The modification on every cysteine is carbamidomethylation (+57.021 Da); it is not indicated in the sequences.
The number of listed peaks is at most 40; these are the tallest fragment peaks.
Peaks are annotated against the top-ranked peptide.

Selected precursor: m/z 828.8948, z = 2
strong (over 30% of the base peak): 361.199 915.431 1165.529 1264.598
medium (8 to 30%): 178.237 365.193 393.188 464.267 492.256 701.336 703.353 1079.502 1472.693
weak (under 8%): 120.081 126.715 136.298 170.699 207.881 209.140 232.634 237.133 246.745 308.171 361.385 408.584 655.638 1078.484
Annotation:
1165.529  y9
1264.598  y10
361.199  y2
915.431  y7
393.188  b4
492.256  b5
365.193  a4
703.353  y5
701.336  y11²⁺
1472.693  y12
209.140  internal HV-CO
308.171  internal AHV
237.133  internal HV
Sequence: SPAHVSYPDQVDWR (confidence 99%)
Modifications: none | Formula: C74H105N21O23 | Calculated monoisotopic mass: 1655.7692 Da | Error: +3.5 ppm | Intensity explained: 78% | Bond coverage: 7 of 13 | Order taken from the database: S1-P2, S6-Y7, P8-D9, Q10-D12, W13-R14

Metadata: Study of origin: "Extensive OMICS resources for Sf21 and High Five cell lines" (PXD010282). The study covers Spodoptera frugiperda and Trichoplusia ni. The sample: strain: High Five; material: cells; extract: tryptic peptides, high pH reversed-phase prefractionated; method: MaxQuant Andromeda peak list, HCD FTMS. The digestion used trypsin. Fragment peaks have been charge-reduced to 1+ wherever their charge could be determined.